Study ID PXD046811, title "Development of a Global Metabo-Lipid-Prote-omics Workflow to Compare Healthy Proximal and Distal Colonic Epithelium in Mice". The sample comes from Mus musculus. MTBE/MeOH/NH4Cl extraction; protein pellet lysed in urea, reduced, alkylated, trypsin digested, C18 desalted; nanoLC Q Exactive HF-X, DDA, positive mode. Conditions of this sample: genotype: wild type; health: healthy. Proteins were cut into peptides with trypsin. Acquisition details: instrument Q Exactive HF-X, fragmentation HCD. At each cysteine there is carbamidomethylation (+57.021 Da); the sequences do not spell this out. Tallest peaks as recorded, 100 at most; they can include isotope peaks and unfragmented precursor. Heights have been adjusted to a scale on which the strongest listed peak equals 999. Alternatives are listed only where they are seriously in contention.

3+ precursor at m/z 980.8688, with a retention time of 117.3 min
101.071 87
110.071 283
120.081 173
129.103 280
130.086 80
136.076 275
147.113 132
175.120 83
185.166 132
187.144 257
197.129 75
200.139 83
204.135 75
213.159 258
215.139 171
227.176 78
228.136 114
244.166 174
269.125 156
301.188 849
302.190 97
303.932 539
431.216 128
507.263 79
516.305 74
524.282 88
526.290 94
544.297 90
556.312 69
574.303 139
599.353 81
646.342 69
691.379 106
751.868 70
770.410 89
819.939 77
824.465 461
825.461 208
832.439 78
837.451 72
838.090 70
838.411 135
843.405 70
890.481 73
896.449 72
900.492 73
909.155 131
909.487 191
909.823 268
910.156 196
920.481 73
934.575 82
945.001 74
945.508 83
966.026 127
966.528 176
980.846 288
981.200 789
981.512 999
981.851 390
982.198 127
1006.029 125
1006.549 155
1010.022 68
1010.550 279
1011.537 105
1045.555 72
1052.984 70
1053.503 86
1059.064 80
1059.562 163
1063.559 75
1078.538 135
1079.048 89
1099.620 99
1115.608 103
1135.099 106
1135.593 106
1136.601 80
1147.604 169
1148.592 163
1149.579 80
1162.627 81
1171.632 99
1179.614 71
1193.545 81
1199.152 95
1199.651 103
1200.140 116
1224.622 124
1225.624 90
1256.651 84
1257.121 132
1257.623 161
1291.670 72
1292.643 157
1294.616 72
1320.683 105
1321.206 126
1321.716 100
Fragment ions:
ion	m/z
y_3	301.188
y_8	824.465
immonium H	110.071
y_1-H2O	129.103
y_9	1010.550
immonium Y	136.076
y_23³⁺ 13C	909.823
a_2	187.144
y_23³⁺ 13C2	910.156
y_23³⁺	909.487
b_16²⁺ 13C	966.528
b_2	215.139
y_10	1147.604
b_17²⁺ 13C	1059.562
y_10²⁺	574.303
y_1	147.113
b_4	431.216
b_16²⁺	966.026
y_19²⁺	1135.099
y_19²⁺ 13C	1135.593
b_22²⁺	1320.683
y_20²⁺ 13C	1199.651
b_19²⁺	1171.632
y_3 13C	302.190
y_20²⁺	1199.152
b_5-H2O	526.290
b_5	544.297
int. PQGLQ	524.282
immonium Q	101.071
y_6	599.353
b_19-H2O²⁺	1162.627
y_1-NH3	130.086
b_17²⁺	1059.064
b_14-NH3²⁺	832.439
y_2	204.135
b_2-H2O	197.129
b_9	1063.559
a_5	516.305
b_8	900.492
b_9-H2O	1045.555
b_11	1291.670
b_11²⁺	646.342
Sequence: TLTDLKLDYLDLYLIHWPQGLQPGK
Estimated probability: 99%
Molecular formula: C139H214N32O38 | Precursor mass error: +1.7 ppm | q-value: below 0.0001 | Taxon: Mus musculus